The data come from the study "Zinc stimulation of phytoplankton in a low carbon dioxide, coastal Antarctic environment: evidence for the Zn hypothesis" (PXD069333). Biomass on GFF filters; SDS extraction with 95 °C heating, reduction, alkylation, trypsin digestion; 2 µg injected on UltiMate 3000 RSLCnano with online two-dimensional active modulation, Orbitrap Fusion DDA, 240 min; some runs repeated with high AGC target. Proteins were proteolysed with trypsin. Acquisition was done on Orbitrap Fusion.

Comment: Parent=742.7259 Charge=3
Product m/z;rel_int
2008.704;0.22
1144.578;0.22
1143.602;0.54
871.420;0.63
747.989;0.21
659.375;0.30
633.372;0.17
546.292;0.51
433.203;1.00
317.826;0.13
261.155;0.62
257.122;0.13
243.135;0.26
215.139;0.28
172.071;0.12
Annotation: y4+ = 433.203, b9+ = 871.420, y2+ = 261.155, y10+ = 1143.602, y5+ = 546.292, y6+ = 659.375, a2+ = 215.139, b2+ = 243.135, GN internal = 172.071
Putative peptide: IETADGIGNIVEVQQLLGDNK
Match probability: 0.90
Other contenders: none found
PTMs: none; Theoretical neutral mass: 2225.1539 Da; Bond coverage: 7 of 20; Observed mass: 2225.156 Da; Order not shown by the fragments: I1-E2, T3-N9, I10-V11, E12-Q15, G18-D19, N20-K21